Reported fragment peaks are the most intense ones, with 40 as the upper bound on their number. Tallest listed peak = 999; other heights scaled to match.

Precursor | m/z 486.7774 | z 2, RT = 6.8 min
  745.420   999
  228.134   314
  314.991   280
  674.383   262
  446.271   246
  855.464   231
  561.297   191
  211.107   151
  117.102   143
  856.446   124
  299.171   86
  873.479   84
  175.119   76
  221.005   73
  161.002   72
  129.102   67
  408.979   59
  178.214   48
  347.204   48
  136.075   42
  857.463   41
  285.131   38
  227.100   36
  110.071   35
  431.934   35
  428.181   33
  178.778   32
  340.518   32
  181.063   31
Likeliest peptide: VQALDVTAR
Reliability: very strong, 99%
Competing matches: nothing close
Formula: C41H73N13O14
Monoisotopic mass: 971.5400 Da
Share of listed intensity explained: 72%
Cleavages seen: 7 of 8
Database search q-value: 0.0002
Precursor neutral mass: 971.540 Da
Annotation:
y1+	175.119
b2-NH3+	211.107
b2+	228.134
b3+	299.171
y3+	347.204
y4+	446.271
y5+	561.297
y6+	674.383
y7+	745.420
y8-H2O+	855.464
y8-NH3+	856.446
y8+	873.479

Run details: For digestion, trypsin was used. The instrument used was Orbitrap Fusion Lumos.